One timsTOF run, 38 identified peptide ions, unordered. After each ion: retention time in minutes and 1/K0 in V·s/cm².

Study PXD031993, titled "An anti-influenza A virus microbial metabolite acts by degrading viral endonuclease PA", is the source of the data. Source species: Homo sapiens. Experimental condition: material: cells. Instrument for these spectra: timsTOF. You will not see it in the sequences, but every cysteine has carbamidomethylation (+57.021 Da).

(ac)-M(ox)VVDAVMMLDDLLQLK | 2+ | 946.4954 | 89.2 min | 1.179
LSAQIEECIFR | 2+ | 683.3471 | 54.0 min | 0.963
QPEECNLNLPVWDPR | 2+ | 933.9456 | 61.8 min | 1.128
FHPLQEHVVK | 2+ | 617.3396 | 14.3 min | 0.959
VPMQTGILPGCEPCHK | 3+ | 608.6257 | 34.4 min | 0.843
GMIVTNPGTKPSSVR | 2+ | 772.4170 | 19.5 min | 1.097
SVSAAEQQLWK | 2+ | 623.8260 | 34.6 min | 0.923
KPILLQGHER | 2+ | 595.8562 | 9.5 min | 0.932
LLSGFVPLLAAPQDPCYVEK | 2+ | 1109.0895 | 81.8 min | 1.262
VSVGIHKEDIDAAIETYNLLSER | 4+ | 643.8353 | 69.2 min | 0.943
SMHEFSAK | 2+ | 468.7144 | 8.3 min | 0.816
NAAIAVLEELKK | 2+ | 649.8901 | 52.7 min | 0.995
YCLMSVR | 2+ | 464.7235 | 32.7 min | 0.831
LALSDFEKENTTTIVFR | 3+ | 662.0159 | 64.3 min | 0.862
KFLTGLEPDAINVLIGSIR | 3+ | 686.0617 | 84.2 min | 0.895
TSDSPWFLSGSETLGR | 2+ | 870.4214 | 65.4 min | 1.082
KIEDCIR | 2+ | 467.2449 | 9.5 min | 0.822
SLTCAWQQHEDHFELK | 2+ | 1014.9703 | 38.1 min | 1.207
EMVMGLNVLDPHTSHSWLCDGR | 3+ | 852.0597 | 67.2 min | 1.035
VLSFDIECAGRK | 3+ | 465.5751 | 39.7 min | 0.775
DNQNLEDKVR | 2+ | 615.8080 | 10.5 min | 0.947
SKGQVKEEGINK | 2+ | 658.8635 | 6.5 min | 0.965
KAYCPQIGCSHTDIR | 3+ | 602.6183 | 15.6 min | 0.882
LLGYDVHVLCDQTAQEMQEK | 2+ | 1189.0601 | 54.5 min | 1.306
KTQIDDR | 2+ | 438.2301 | 6.8 min | 0.800
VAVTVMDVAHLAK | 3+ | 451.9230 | 49.6 min | 0.822
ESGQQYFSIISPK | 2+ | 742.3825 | 53.3 min | 1.030
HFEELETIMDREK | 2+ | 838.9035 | 42.2 min | 1.137
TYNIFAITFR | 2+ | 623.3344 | 77.0 min | 0.928
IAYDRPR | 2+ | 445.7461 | 8.0 min | 0.832
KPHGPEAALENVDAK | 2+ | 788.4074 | 39.8 min | 1.057
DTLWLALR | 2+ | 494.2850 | 57.7 min | 0.855
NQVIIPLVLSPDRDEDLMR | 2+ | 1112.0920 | 73.4 min | 1.287
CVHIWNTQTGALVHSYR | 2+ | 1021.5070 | 37.6 min | 1.176
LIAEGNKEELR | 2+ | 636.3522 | 13.2 min | 1.021
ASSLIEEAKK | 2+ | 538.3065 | 12.0 min | 0.895
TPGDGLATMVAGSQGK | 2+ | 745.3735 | 38.8 min | 1.009
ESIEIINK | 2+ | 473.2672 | 27.1 min | 0.809